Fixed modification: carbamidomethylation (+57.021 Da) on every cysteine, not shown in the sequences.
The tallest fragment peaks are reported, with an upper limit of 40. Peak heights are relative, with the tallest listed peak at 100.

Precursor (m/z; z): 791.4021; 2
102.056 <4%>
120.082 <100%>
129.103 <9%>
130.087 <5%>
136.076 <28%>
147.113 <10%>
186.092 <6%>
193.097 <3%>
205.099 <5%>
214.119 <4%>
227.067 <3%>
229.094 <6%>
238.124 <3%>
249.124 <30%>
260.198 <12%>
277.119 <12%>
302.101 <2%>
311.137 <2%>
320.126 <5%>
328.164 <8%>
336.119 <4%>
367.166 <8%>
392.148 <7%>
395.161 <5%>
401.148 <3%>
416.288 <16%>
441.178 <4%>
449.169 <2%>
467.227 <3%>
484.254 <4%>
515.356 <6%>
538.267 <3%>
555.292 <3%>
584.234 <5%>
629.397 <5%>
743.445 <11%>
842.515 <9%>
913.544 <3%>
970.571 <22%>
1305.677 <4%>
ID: FEDGYGAVNNVGVIK
Confidence: very high
Modifications: none
Formula: C71H108N18O23
Monoisotopic mass: 1580.7835 Da
Precursor mass error: +3.9 ppm
Matched intensity: 83%
Bond coverage: 12 of 14
Neutral mass: 1580.790 Da
Order not shown by the fragments: F1-E2, G12-V13
Peak labels:
102.06	imm E
120.08	imm F
129.10	y1-H2O
130.09	y1-NH3
136.08	imm Y
147.11	y1
214.12	VN internal
229.09	NN internal
249.12	a2
260.20	y2
277.12	b2
302.10	EDG internal
328.16	VNN internal
336.12	DGY internal
392.15	b3
416.29	y4
449.17	b4
515.36	y5
629.40	y6
743.45	y7
842.52	y8
913.54	y9
970.57	y10
1305.68	y13

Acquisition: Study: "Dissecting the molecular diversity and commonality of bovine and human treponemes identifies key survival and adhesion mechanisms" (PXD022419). Recorded for this sample: material: cell pellet. The protein sample was treated with trypsin for digestion. Spectra were acquired on Q Exactive.